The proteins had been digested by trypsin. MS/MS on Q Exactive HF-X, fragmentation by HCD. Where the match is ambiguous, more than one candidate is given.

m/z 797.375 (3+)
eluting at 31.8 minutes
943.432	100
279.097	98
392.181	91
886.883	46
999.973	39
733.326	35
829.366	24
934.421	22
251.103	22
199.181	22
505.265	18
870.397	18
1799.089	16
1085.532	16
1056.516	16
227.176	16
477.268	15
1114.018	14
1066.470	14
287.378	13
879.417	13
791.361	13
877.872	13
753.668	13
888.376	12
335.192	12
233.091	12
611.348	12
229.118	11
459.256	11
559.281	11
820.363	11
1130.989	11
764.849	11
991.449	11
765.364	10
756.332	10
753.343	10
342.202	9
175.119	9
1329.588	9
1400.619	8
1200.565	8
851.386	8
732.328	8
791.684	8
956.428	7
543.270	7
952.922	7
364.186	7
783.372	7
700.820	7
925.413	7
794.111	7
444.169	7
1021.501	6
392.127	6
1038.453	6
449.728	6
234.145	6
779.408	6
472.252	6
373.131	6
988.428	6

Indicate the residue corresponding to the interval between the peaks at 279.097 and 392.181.
The gap equals 113.084 and corresponds to leucine or isoleucine (L/I), which has a residue mass of 113.084.

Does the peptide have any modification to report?
No modification to report.

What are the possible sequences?
YDLILDEQAEDSKSSHSHTSK [99%]

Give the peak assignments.
199.181,int(LI-CO)
227.176,int(LI)
229.118,int(DL)
234.145,y2+
251.103,a2+
279.097,b2+
335.192,y3+
342.202,int(DLI)
364.186,a3+
392.181,b3+
444.169,int(DEQA)
472.252,y4+
477.268,a4+
505.265,b4+
543.270,y10++
559.281,y5+
700.820,y13++
756.332,y14-NH3++
764.849,y14++
765.364,y7-H2O+
783.372,y7+
791.361,prec-H2O+++
791.684,prec-NH3+++
820.363,y15-H2O++
829.366,y15++
870.397,y8+
877.872,y16-H2O++
886.883,y16++
934.421,y17-H2O++
943.432,y17++
991.449,y18-NH3++
999.973,y18++
1056.516,y19++
1085.532,y10+
1114.018,y20++
1200.565,y11+
1329.588,y12+
1400.619,y13+